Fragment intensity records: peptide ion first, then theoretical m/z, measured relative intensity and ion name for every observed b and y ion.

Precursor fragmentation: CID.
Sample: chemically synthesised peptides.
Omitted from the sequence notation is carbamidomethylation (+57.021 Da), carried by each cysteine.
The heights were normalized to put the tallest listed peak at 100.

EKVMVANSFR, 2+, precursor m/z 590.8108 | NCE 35
- 175.12	2 <y1>
- 258.14	13 <b2>
- 322.19	7 <y2>
- 357.21	42 <b3>
- 409.22	12 <y3>
- 462.24	2 <y8^2+>
- 488.25	14 <b4>
- 523.26	21 <y4>
- 526.29	14 <y9^2+>
- 594.30	10 <y5>
- 658.36	5 <b6>
- 693.37	53 <y6>
- 772.40	2 <b7>
- 824.41	100 <y7>
- 859.43	2 <b8>
- 923.48	90 <y8>
- 1006.50	3 <b9>

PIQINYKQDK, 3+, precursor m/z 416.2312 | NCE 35
- 147.11	7 <y1>
- 211.14	20 <b2>
- 339.20	20 <b3>
- 390.20	13 <y3>
- 398.20	7 <y6^2+>
- 454.75	27 <y7^2+>
- 518.29	7 <y4>
- 518.77	87 <y8^2+>
- 550.79	33 <b9^2+>
- 566.33	7 <b5>
- 575.32	100 <y9^2+>
- 681.36	7 <y5>
- 795.40	7 <y6>

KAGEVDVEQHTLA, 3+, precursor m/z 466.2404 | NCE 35
- 300.65	1 <b6^2+>
- 349.68	3 <y6^2+>
- 350.19	7 <b7^2+>
- 399.21	7 <y7^2+>
- 414.71	8 <b8^2+>
- 441.25	2 <y4>
- 456.72	5 <y8^2+>
- 478.74	1 <b9^2+>
- 485.27	2 <b5>
- 547.27	3 <b10^2+>
- 569.30	6 <y5>
- 570.78	2 <y10^2+>
- 597.79	13 <b11^2+>
- 600.30	8 <b6>
- 634.81	1 <y12^2+>
- 654.33	100 <b12^2+>
- 698.35	6 <y6>
- 699.37	5 <b7>

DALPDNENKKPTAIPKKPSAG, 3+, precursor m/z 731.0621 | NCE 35
- 300.16	3 <b3>
- 331.16	4 <y4>
- 342.71	3 <y7^2+>
- 459.26	3 <y5>
- 533.82	8 <y11^2+>
- 587.35	1 <y6>
- 597.86	3 <y12^2+>
- 626.28	9 <b6>
- 684.40	32 <y7>
- 718.93	5 <y14^2+>
- 754.39	3 <b14^2+>
- 783.45	1 <y15^2+>
- 797.49	3 <y8>
- 840.48	12 <y16^2+>
- 866.97	1 <b16^2+>
- 868.53	4 <y9>
- 869.36	1 <b8>
- 897.99	5 <y17^2+>
- 931.01	9 <b17^2+>
- 946.52	100 <y18^2+>
- 1003.06	3 <y19^2+>
- 1066.63	6 <y11>
- 1125.55	4 <b10>

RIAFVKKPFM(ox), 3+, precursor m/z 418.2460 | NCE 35
- 135.60	2 <b2^2+>
- 166.05	88 <y1>
- 171.12	4 <b3^2+>
- 244.65	7 <b4^2+>
- 270.19	2 <b2>
- 294.19	2 <b5^2+>
- 313.12	11 <y2>
- 333.69	18 <y5^2+>
- 341.23	30 <b3>
- 358.23	6 <b6^2+>
- 383.22	34 <y6^2+>
- 410.17	22 <y3>
- 422.28	2 <b7^2+>
- 456.75	6 <y7^2+>
- 470.81	9 <b8^2+>
- 488.30	100 <b4>
- 492.27	4 <y8^2+>
- 538.27	40 <y4>
- 544.34	78 <b9^2+>
- 548.81	5 <y9^2+>
- 587.37	49 <b5>
- 666.36	49 <y5>
- 715.46	12 <b6>
- 765.43	5 <y6>
- 843.56	4 <b7>

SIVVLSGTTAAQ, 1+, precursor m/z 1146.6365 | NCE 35
- 512.34	4 <b5>
- 548.27	5 <y6>
- 599.38	3 <b6>
- 635.30	12 <y7>
- 656.40	3 <b7>
- 748.38	14 <y8>
- 757.45	12 <b8>
- 847.45	8 <y9>
- 858.49	11 <b9>
- 929.53	55 <b10>
- 946.52	11 <y10>
- 1000.57	100 <b11>

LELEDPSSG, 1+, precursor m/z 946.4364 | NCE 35
- 347.16	40 <y4>
- 356.22	3 <b3>
- 462.18	26 <y5>
- 485.26	3 <b4>
- 591.23	8 <y6>
- 600.29	65 <b5>
- 697.34	6 <b6>
- 704.31	36 <y7>
- 784.37	32 <b7>
- 833.35	2 <y8>
- 871.40	100 <b8>

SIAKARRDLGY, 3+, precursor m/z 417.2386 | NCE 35
- 201.12	3 <b2>
- 425.73	1 <y7^2+>
- 449.76	4 <b8^2+>
- 489.78	4 <y8^2+>
- 525.30	100 <y9^2+>
- 534.82	2 <b10^2+>
- 581.84	2 <y10^2+>

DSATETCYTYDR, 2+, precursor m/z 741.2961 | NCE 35
- 274.10	3 <b3>
- 290.15	7 <y2>
- 375.15	9 <b4>
- 439.18	1 <y6^2+>
- 453.21	28 <y3>
- 489.70	2 <y7^2+>
- 504.19	11 <b5>
- 554.26	45 <y4>
- 604.75	19 <y9^2+>
- 605.24	22 <b6>
- 640.27	34 <y10^2+>
- 683.78	6 <y11^2+>
- 717.32	33 <y5>
- 765.27	9 <b7>
- 877.35	51 <y6>
- 928.34	17 <b8>
- 978.40	100 <y7>
- 1029.38	17 <b9>
- 1107.44	44 <y8>
- 1192.45	7 <b10>
- 1208.49	30 <y9>
- 1279.53	3 <y10>
- 1307.47	5 <b11>

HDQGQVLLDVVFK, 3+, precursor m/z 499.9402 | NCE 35
- 147.11	2 <y1>
- 197.13	2 <y3^2+>
- 283.62	14 <b5^2+>
- 294.18	12 <y2>
- 333.15	48 <b6^2+>
- 360.72	11 <y6^2+>
- 381.15	10 <b3>
- 389.70	84 <b7^2+>
- 393.25	7 <y3>
- 417.26	53 <y7^2+>
- 438.17	11 <b4>
- 446.24	53 <b8^2+>
- 466.79	23 <y8^2+>
- 492.32	7 <y4>
- 530.82	2 <y9^2+>
- 553.29	16 <b10^2+>
- 566.23	42 <b5>
- 602.82	33 <b11^2+>
- 607.34	49 <y5>
- 665.30	72 <b6>
- 676.35	17 <b12^2+>
- 720.43	100 <y6>
- 778.38	16 <b7>
- 833.51	40 <y7>
- 932.58	9 <y8>

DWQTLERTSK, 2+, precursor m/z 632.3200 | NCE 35
- 234.14	3 <y2>
- 302.11	14 <b2>
- 335.19	5 <y3>
- 417.74	1 <y7^2+>
- 430.17	7 <b3>
- 481.77	11 <y8^2+>
- 491.29	27 <y4>
- 515.75	1 <b8^2+>
- 531.22	10 <b4>
- 559.27	3 <b9^2+>
- 574.81	100 <y9^2+>
- 620.34	26 <y5>
- 644.30	1 <b5>
- 733.42	21 <y6>
- 773.35	3 <b6>
- 834.47	58 <y7>
- 929.45	9 <b7>
- 962.53	17 <y8>
- 1030.50	7 <b8>
- 1117.53	11 <b9>

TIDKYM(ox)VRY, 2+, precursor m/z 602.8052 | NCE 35
- 438.23	40 <y6^2+>
- 495.74	100 <y7^2+>
- 512.27	40 <b8^2+>
- 584.29	40 <y4>
- 747.35	80 <y5>
- 990.47	40 <y7>

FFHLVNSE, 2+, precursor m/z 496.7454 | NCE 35
- 148.06	29 <y1>
- 235.09	62 <y2>
- 295.14	10 <b2>
- 322.68	5 <b5^2+>
- 349.14	62 <y3>
- 379.70	5 <b6^2+>
- 423.22	24 <b7^2+>
- 432.20	48 <b3>
- 448.20	24 <y4>
- 545.29	29 <b4>
- 561.29	10 <y5>
- 644.36	100 <b5>
- 698.35	10 <y6>
- 758.40	90 <b6>
- 845.43	62 <b7>